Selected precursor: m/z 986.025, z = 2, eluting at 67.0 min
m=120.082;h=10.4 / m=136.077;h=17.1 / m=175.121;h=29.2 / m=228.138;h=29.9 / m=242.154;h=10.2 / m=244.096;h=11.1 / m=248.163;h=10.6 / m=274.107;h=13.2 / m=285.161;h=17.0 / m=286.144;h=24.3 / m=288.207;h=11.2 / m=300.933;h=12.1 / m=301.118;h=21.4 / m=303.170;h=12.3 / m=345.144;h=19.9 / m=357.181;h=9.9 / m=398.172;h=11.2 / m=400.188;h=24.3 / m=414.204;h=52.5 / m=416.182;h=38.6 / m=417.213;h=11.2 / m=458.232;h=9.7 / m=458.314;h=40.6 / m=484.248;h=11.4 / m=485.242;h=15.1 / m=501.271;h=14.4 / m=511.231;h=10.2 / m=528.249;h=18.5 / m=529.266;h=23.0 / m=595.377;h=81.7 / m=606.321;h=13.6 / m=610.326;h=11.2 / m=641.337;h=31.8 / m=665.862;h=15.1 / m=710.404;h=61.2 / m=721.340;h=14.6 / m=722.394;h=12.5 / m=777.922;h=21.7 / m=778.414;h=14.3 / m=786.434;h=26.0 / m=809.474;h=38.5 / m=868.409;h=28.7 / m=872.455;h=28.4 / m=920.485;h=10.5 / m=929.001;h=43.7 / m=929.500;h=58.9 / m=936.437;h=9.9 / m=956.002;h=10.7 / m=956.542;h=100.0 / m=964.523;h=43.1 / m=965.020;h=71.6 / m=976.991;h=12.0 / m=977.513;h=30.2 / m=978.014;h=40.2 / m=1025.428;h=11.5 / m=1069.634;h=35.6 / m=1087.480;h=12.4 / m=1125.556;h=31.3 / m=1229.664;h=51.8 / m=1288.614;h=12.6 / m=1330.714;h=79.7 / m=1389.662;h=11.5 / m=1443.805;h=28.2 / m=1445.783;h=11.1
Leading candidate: (carb)-AIGDQLTC(cam)IFVDHGLLR (80%)
Measured neutral mass: 1970.035 Da
Fragment assignments: 120.082 F immonium, 175.121 y(1), 228.138 b(2), 242.154 internal-QL, 244.096 internal-DQ, 285.161 b(3), 286.144 internal-IGD, 288.207 y(2), 301.118 internal-GDQ, 357.181 internal-DQL, 400.188 b(4), 414.204 internal-IGDQ, 458.232 internal-DQLT, 458.314 y(4), 528.249 b(5), 595.377 y(5), 641.337 b(6), 665.862 y(11)++, 710.404 y(6), 777.922 y(13)-NH3++, 786.434 y(13)++, 809.474 y(7), 872.455 y(15)++, 920.485 y(16)-NH3++, 929.001 y(16)++, 929.500 y(16)++ M+1, 956.542 y(8), 977.513 precursor-NH3++, 978.014 precursor-NH3++ M+1, 1069.634 y(9), 1229.664 y(10), 1330.714 y(11), 1443.805 y(12)

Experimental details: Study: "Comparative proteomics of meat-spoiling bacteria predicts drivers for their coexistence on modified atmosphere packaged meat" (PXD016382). The sample: material: bacterial cells; medium: meat simulation medium; time: exponential growth phase. Proteins were digested with trypsin. Fragmentation: HCD; instrument: Q Exactive HF-X.